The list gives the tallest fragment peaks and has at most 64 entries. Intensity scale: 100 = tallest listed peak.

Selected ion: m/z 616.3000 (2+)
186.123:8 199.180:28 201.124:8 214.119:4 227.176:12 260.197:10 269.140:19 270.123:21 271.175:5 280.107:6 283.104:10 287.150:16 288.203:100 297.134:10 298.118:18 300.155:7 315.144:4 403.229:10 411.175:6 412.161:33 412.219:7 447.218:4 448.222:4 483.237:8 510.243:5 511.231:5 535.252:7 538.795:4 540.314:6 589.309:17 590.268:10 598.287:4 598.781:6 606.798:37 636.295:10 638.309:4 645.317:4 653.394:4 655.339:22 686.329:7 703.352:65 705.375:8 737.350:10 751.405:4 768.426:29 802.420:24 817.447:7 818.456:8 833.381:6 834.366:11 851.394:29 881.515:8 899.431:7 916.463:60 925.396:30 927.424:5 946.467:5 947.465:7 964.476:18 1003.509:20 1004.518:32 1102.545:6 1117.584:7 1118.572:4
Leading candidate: QWNVNWDIR with an M+1 precursor
ID confidence: 0.90
Mods: none; Molecular formula: C56H79N17O15; Cleavages seen: 7 of 8; Protein: Fermitin family homolog 3 (FERMT3, Q86UX7); Residues: 599-607; Neutral mass: 1230.585 Da (M+1 peak); Residues the ladder does not order: I8-R9
Fragment ions: int(NV-28) = 186.123; int(NV) = 214.119; y2-17 = 271.175; a2 = 287.150; y2 = 288.203; b2-18 = 297.134; b2-17 = 298.118; b2 = 315.144; y3 = 403.229; b3-18 = 411.175; b3-17 = 412.161; b4-18 = 510.243; b4-17 = 511.231; y4 = 589.309; precursor-18^2+ = 606.798; y5-17 = 686.329; y5 = 703.352; y6 = 802.420; y7-17 = 899.431; y7 = 916.463; b7-18 = 925.396; y8 = 1102.545

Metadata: Source species: Homo sapiens. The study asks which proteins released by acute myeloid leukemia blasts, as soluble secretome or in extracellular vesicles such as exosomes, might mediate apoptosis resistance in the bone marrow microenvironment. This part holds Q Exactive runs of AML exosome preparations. Experimental condition: material: exosomes (extracellular vesicles) from AML blasts; clinical group: acute myeloid leukemia; method: LC-MS/MS, Q Exactive. Cleaved with trypsin. The fragments were produced by HCD.